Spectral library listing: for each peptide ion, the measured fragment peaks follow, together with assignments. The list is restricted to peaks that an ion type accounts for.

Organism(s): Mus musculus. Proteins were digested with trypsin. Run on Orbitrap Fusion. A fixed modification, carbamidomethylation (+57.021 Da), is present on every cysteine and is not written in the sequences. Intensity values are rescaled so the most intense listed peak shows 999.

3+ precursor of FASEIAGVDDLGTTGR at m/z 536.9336
120.081(305) <Imm-F>
129.102(190) <GV-CO internal>
157.096(91) <GV internal>
171.113(138) <LG internal>
175.119(174) <y1>
191.118(155) <a2>
217.081(90) <SE internal>
219.113(104) <b2>
232.139(71) <y2>
312.154(61) <SEI-H2O internal>
330.164(95) <SEI internal>
333.186(100) <y3>
434.236(159) <y4>
435.189(79) <b4>
473.245(167) <y5-H2O>
491.258(999) <y5>
530.261(71) <b5-H2O>
548.272(75) <b5>
586.331(104) <y6-H2O>
604.342(184) <y6>
658.327(69) <b7-H2O>
701.365(61) <y7-H2O>
719.372(135) <y7>
834.395(257) <y8>
Reliability: 99%

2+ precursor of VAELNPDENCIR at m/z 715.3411
143.119(130) <a2>
171.113(303) <b2>
175.119(59) <y1>
201.087(92) <AE internal>
215.139(31) <EL-CO internal>
225.123(54) <EL-H2O internal>
228.133(63) <LN internal>
243.133(38) <EL internal>
300.155(340) <b3>
314.171(32) <AEL internal>
385.244(49) <a4>
413.241(39) <b4>
452.204(124) <y7²⁺>
456.174(34) <NPDE internal>
562.277(81) <y4>
673.308(32) <y5-H2O>
691.321(224) <y5>
806.343(77) <y6>
903.398(999) <y7>
1000.420(65) <y8-NH3>
1017.440(345) <y8>
1018.440(350) <y8 iso1>
1259.583(37) <y10>
1260.580(55) <y10 iso1>
Reliability: 99%

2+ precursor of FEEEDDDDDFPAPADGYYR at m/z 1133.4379
120.081(164) <Imm-F>
175.118(95) <y1>
249.125(173) <a2>
259.091(122) <EE internal>
277.118(196) <b2>
406.163(105) <b3>
558.265(404) <y4>
673.294(120) <y5>
841.380(714) <y7>
912.429(113) <y8>
1009.478(999) <y9>
1092.308(103) <b9-H2O>
1156.533(164) <y10>
Reliability: 99%

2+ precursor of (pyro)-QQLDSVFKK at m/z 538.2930
120.081(368) <Imm-F>
129.102(999) <y1-H2O>
130.086(208) <y1-NH3>
147.113(365) <y1>
240.097(794) <b2>
275.207(390) <y2>
353.180(188) <b3>
422.277(415) <y3>
468.206(220) <b4>
529.785(240) <p-NH3²⁺>
555.231(221) <b5>
608.377(516) <y5>
723.405(716) <y6>
836.485(296) <y7>
Reliability: 99%